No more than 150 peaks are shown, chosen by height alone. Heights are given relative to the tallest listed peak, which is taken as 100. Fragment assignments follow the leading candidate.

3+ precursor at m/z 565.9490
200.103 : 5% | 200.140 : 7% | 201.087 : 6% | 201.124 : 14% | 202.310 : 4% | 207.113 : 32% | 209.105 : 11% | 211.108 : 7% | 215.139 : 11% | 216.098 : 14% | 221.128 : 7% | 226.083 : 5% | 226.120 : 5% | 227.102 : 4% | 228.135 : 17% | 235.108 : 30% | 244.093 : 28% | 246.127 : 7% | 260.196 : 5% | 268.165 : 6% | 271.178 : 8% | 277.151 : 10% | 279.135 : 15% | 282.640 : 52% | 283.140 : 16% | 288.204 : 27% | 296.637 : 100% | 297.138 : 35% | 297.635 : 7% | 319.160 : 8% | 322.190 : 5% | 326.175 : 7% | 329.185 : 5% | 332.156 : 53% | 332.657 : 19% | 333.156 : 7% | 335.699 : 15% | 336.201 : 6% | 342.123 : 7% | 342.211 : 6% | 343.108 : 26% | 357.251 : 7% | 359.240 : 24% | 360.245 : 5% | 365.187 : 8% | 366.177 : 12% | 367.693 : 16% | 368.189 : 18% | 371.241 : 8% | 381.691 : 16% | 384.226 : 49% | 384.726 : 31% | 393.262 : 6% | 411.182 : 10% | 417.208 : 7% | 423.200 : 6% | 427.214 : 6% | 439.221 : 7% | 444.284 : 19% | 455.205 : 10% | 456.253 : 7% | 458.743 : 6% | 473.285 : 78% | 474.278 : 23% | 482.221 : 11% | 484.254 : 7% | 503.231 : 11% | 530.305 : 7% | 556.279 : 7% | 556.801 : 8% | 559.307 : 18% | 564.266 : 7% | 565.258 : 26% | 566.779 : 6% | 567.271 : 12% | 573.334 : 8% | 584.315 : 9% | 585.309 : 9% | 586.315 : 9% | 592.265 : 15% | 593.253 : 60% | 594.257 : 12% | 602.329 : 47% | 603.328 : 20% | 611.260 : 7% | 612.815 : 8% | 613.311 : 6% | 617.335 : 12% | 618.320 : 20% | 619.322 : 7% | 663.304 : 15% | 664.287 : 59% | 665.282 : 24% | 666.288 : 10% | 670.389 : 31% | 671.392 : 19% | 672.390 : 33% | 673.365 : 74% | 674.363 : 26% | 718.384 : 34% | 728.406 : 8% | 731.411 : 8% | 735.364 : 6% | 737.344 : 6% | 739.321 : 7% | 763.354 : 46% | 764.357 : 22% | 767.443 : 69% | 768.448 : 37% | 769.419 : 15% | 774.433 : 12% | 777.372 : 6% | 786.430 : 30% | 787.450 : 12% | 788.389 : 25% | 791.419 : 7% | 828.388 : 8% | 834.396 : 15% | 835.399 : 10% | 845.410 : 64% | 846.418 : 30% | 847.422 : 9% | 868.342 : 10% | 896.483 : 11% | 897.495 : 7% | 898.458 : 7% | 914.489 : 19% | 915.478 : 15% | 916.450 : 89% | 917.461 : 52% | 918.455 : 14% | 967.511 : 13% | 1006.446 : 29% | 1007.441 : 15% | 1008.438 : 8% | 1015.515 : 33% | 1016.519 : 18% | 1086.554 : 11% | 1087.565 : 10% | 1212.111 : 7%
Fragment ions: {"288.20": "y2 +LR", "359.24": "y3 +A", "473.29": "y4 +N", "602.33": "y5 +E", "673.37": "y6 +A", "788.39": "y7 +N[Deamidated]", "845.41": "y8 +G", "916.45": "y9 +A", "1015.52": "y10 +V", "1086.55": "y11 +A", "200.10": "b2 +QA", "271.18": "y2-NH3", "342.21": "y3-NH3", "456.25": "y4-NH3", "584.32": "y5-H2O", "828.39": "y8-NH3", "342.12": "b3-H2O", "343.11": "b3-NH3", "455.21": "b4-H2O", "592.27": "b5-H2O", "593.25": "b5-NH3", "296.64": "b5-H2O²⁺", "663.30": "b6-H2O", "664.29": "b6-NH3", "332.16": "b6-H2O²⁺", "763.35": "b7-NH3", "381.69": "b7-H2O²⁺", "834.40": "b8-NH3", "417.21": "b8-H2O²⁺", "1006.45": "b10-NH3", "503.23": "b10-H2O²⁺", "201.09": "internal-AE", "209.11": "internal-HA", "216.10": "internal-EN-CO", "226.08": "internal-EN-H2O", "228.14": "internal-VAG", "244.09": "internal-EN", "322.19": "internal-IHA", "411.18": "internal-C[Carbamidomethyl]IH", "482.22": "internal-AC[Carbamidomethyl]IH", "297.14": "b5-H2O²⁺ iso1", "332.66": "b6-H2O²⁺ iso1", "333.16": "b6-H2O²⁺ iso2", "360.25": "y3 iso1", "594.26": "b5-NH3 iso1", "603.33": "y5 iso1", "674.36": "y6 iso1", "764.36": "b7-NH3 iso1", "835.40": "b8-NH3 iso1", "846.42": "y8 iso1", "847.42": "y8 iso2", "917.46": "y9 iso1", "1007.44": "b10-NH3 iso1", "1008.44": "b10-NH3 iso2", "1016.52": "y10 iso1", "1087.57": "y11 iso1"}
Suggested sequence: QAC[Carbamidomethyl]IHAVAGN[Deamidated]AENALR
ID confidence: 99%
Lower-ranked matches: none close
Share of listed intensity explained: 54%
Cleavages seen: 11 of 15
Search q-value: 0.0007
Precursor neutral mass: 1694.825 Da
Residues the ladder does not order: Q1-A2, C3-H5, L15-R16

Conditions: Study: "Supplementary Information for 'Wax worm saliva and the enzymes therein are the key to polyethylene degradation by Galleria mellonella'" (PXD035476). The material is from Galleria mellonella. Proteins were digested with trypsin. Spectra from Q Exactive HF.